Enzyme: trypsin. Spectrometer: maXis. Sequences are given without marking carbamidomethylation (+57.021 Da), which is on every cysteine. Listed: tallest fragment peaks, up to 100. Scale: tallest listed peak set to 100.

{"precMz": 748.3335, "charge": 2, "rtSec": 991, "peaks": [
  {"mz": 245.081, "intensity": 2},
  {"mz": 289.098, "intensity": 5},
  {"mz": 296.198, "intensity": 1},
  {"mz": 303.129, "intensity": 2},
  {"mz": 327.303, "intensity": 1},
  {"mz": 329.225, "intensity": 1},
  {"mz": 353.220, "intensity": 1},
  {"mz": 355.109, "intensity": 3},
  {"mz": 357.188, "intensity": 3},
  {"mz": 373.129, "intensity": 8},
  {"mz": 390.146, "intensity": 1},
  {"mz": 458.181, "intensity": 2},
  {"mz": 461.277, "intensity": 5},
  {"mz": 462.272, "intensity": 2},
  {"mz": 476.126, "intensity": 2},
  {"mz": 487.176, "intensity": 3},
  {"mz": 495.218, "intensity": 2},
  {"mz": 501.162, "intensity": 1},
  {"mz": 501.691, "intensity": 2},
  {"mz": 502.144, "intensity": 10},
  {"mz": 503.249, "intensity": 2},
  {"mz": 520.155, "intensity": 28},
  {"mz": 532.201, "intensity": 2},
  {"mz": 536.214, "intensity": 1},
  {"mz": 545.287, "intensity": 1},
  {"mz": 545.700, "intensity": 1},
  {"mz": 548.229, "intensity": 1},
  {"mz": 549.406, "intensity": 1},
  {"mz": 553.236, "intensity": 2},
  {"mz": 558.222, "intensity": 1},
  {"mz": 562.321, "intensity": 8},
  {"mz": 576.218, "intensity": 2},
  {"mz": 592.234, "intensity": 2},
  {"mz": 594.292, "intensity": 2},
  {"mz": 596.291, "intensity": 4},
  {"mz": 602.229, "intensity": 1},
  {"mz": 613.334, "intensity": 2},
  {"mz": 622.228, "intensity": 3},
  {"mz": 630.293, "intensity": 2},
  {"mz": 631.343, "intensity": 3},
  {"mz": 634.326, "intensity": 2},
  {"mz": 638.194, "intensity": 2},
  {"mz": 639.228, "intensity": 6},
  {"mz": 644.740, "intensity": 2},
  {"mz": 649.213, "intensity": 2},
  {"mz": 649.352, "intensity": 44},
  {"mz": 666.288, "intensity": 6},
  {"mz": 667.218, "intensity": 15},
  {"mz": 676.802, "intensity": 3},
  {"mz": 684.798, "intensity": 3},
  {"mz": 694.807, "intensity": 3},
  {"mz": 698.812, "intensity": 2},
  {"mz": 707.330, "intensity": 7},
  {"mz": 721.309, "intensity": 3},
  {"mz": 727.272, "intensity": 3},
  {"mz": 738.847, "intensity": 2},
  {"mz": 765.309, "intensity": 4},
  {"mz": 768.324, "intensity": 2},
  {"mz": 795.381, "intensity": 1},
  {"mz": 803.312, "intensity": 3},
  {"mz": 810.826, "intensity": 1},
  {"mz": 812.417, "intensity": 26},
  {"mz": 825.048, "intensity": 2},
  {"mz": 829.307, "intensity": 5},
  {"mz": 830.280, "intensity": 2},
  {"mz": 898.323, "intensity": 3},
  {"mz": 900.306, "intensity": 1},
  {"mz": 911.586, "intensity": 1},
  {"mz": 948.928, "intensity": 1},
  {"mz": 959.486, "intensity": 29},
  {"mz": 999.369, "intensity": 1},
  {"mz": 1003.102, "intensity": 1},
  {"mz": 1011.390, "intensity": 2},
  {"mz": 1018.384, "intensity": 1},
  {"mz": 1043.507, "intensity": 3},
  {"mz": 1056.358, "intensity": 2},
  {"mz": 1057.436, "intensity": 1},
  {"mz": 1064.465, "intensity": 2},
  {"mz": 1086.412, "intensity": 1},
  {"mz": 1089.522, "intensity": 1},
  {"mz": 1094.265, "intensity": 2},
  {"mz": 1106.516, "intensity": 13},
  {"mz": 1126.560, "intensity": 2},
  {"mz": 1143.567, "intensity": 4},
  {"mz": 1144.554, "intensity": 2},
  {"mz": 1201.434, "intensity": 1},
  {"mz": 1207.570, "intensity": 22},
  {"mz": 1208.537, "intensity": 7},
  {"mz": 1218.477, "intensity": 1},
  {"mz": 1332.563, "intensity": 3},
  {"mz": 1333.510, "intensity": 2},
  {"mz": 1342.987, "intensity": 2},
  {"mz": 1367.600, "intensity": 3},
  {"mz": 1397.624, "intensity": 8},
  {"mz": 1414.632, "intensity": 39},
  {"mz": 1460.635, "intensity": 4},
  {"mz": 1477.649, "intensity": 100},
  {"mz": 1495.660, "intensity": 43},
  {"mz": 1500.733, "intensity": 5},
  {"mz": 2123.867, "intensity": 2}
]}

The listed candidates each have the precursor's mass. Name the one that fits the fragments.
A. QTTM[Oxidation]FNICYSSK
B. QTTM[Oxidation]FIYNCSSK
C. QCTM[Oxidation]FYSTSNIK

QCTM[Oxidation]FYSTSNIK, candidate C. How many b and y ions does each candidate match? 1 for A, 1 for B and 10 for C.

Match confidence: 99%
Explained peaks:
| m/z | ion |
|---|---|
| 649.352 | y6 |
| 1495.660 | parent |
| 959.486 | y8 |
| 520.155 | b4-NH3 |
| 812.417 | y7 |
| 1207.570 | y10 |
| 667.218 | b5-NH3 |
| 1106.516 | y9 |
| 562.321 | y5 |
| 461.277 | y4 |
| 289.098 | b2 |
| 829.307 | b6-H2O |
| 1143.567 | y10-CH4SO |
| 1367.600 | y11 |
| 631.343 | y6-H2O |
| 303.129 | internal TSN |
| 830.280 | b6-NH3 |
| 390.146 | b3 |